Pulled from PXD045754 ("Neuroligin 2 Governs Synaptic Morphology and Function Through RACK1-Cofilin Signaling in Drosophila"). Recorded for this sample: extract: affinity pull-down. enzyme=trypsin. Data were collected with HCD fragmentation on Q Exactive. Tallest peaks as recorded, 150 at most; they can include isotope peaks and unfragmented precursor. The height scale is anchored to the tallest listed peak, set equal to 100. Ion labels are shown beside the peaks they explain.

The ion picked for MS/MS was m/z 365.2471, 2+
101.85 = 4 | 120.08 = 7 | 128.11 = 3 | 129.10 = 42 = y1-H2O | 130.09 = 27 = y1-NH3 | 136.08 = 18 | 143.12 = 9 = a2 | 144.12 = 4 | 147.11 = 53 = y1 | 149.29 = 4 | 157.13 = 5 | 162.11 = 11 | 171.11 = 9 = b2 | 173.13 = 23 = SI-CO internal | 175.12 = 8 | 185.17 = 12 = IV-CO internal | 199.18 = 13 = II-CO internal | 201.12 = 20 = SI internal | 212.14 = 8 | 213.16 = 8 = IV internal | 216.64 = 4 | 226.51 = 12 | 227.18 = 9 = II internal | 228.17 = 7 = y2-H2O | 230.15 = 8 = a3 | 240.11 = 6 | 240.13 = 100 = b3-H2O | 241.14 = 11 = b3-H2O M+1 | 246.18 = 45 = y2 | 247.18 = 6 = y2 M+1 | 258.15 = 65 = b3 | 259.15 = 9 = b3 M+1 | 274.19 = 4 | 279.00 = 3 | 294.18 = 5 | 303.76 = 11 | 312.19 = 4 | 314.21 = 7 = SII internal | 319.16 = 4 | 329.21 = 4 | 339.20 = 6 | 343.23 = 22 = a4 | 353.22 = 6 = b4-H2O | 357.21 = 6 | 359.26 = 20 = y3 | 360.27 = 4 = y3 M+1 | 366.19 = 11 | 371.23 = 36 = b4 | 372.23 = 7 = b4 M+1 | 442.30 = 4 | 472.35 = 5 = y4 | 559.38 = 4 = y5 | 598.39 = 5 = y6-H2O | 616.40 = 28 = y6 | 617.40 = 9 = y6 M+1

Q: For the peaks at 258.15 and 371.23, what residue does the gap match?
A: Gap of 113.08 observed, consistent with residue mass 113.08 for leucine or isoleucine (L/I).

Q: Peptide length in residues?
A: Peptide length = 7 residues.

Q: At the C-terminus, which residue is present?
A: K, lysine.

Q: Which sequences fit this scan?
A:
#1 IGSIIVK | almost certain, 98%

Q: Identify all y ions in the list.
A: y1, y2, y3, y4, y5 and y6.